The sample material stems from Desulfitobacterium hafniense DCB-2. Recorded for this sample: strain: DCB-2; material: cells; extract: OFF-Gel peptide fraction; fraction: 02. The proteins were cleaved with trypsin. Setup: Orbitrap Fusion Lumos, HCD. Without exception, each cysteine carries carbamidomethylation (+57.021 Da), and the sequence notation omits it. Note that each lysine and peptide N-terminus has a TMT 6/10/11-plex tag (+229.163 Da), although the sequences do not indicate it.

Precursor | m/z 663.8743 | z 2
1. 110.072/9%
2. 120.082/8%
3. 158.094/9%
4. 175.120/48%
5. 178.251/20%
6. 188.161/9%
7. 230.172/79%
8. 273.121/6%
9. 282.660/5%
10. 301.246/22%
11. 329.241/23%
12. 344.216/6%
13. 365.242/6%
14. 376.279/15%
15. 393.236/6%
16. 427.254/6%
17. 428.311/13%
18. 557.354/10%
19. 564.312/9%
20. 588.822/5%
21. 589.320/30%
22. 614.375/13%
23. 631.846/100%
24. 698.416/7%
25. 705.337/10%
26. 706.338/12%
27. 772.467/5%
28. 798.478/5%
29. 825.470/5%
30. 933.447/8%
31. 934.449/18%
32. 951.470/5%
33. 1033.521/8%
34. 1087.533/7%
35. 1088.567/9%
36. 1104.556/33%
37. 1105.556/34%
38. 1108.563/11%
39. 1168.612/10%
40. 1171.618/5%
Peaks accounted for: 376.279 y(1) | 393.236 b(1) | 951.470 b(6) | 933.447 b(6)-H2O | 934.449 b(6)-NH3 | 365.242 a(1) | 230.172 tag ion
Ranking: {"YLNESDK": "80%", "none of these": "20%"}
Neutral mass: 1325.734 Da